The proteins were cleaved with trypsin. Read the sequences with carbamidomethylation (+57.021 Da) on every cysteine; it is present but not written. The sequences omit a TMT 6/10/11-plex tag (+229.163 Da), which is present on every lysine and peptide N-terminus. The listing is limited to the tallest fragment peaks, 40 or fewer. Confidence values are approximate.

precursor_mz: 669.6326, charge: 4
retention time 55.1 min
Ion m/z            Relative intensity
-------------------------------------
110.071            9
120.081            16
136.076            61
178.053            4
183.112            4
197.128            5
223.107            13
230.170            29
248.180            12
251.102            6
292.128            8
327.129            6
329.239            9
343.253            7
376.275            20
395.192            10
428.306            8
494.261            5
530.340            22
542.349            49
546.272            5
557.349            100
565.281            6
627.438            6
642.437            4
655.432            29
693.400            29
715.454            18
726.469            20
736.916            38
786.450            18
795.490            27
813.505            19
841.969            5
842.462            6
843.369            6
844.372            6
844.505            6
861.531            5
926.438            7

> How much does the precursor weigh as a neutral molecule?
Taking the proton mass 1.00728 off the m/z and then multiplying by 4 gives 2674.501 Da.

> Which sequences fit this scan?
VVNIASYQVSPNDVVSIREK
Confidence: 99%

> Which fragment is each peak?
136.076: imm. Y, 223.107: int SY-CO, 230.170: whole tag, 251.102: int SY, 292.128: int YQ, 327.129: int PND, 329.239: b1, 376.275: y1, 428.306: b2, 530.340: y7^2, 542.349: b3, 627.438: a4, 655.432: b4, 693.400: y10^2, 726.469: b5, 736.916: y11^2, 786.450: y12^2, 795.490: b6-H2O, 813.505: b6, 841.969: y13-NH3^2, 844.505: y5-NH3, 861.531: y5

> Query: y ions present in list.
y1, y5, y7, y10, y11 and y12.

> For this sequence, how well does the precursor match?
The calculated m/z is 669.6338, so the error is -1.7 ppm.

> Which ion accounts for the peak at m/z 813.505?
The peak at m/z 813.505 belongs to b6, i.e. the first 6 residues (VVNIAS), charge 1+.